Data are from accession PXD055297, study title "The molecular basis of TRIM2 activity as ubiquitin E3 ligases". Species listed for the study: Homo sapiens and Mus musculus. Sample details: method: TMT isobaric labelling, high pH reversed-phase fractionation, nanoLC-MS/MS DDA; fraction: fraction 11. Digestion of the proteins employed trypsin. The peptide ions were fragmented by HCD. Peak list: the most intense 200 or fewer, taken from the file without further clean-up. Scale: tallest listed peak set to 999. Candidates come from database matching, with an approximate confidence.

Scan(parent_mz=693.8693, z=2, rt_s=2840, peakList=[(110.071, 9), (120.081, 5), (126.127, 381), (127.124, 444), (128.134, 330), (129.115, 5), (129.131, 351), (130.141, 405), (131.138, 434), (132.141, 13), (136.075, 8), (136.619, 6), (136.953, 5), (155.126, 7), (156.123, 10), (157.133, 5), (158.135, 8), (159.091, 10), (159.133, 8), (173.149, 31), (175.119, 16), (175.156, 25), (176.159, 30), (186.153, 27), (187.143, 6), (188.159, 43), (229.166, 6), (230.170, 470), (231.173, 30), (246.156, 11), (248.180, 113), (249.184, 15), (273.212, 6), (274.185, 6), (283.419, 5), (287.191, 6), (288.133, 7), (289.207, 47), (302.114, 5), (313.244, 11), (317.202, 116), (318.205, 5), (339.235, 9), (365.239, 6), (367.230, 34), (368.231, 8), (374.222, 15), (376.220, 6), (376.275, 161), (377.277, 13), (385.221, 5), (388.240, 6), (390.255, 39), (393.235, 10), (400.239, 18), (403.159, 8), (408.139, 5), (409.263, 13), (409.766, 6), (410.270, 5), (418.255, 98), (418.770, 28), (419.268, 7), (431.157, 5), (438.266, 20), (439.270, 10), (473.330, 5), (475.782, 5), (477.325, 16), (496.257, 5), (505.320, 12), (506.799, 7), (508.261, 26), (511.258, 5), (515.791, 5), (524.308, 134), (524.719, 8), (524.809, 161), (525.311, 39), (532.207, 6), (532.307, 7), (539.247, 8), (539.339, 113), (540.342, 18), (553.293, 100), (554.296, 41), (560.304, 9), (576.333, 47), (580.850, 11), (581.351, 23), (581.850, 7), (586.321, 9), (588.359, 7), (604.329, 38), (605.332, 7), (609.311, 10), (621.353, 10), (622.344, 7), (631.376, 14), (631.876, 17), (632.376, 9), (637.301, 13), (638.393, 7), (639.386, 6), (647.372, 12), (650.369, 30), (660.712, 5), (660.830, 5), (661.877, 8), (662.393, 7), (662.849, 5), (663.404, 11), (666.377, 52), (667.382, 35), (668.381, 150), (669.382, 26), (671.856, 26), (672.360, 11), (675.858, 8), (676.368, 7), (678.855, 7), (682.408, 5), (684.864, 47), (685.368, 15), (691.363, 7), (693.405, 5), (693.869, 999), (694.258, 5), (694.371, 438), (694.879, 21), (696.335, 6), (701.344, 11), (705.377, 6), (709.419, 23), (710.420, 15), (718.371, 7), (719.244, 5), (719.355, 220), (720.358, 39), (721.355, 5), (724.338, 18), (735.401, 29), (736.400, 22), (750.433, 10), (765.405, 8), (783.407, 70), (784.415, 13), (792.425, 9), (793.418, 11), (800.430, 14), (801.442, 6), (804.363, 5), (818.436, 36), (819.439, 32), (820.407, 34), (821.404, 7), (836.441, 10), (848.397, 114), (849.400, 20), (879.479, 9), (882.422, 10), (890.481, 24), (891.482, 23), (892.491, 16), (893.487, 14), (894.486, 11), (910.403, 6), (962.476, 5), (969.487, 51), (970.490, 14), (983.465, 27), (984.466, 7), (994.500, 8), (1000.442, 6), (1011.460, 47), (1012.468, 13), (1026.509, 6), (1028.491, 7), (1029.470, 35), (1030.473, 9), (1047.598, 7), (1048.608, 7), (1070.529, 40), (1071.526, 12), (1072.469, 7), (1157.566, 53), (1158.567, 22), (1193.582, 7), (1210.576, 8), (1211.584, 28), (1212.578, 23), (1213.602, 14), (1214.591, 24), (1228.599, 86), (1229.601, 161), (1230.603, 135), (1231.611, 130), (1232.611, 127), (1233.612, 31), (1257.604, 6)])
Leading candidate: [TMT6plex]-STWDEYK[TMT6plex]
Estimated probability: 0.99
Explained intensity: 66% | Observed mass: 1385.724 Da | Residues the ladder does not order: none
Fragment assignments:
| m/z | ion |
|---|---|
| 376.275 | y1 |
| 539.339 | y2 |
| 668.381 | y3 |
| 783.407 | y4 |
| 969.487 | y5 |
| 1070.529 | y6 |
| 317.202 | b1 |
| 604.329 | b3 |
| 719.355 | b4 |
| 848.397 | b5 |
| 1011.460 | b6 |
| 650.369 | y3-18 |
| 400.239 | b2-18 |
| 586.321 | b3-18 |
| 701.344 | b4-18 |
| 289.207 | a1 |
| 390.255 | a2 |
| 576.333 | a3 |
| 691.363 | a4 |
| 820.407 | a5 |
| 983.465 | a6 |
| 684.864 | precursor-18(2+) |
| 693.869 | precursor(2+) |
| 403.159 | internal TWD |
| 408.139 | internal DEY |
| 431.157 | internal WDE |
| 532.207 | internal TWDE |
| 136.075 | imm Y |
| 159.091 | imm W |
| 230.170 | whole tag |
| 126.127 | tag reporter |
| 127.124 | tag reporter |
| 128.134 | tag reporter |
| 129.131 | tag reporter |
| 130.141 | tag reporter |
| 131.138 | tag reporter |
| 132.141 | tag reporter isotope |
| 231.173 | whole tag isotope |
| 318.205 | b1 isotope |
| 377.277 | y1 isotope |
| 540.342 | y2 isotope |
| 605.332 | b3 isotope |
| 669.382 | y3 isotope |
| 685.368 | precursor-18(2+) isotope |
| 694.371 | precursor(2+) isotope |
| 720.358 | b4 isotope |
| 721.355 | b4 2nd isotope |
| 784.415 | y4 isotope |
| 821.404 | a5 isotope |
| 849.400 | b5 isotope |
| 970.490 | y5 isotope |
| 984.466 | a6 isotope |
| 1012.468 | b6 isotope |
| 1071.526 | y6 isotope |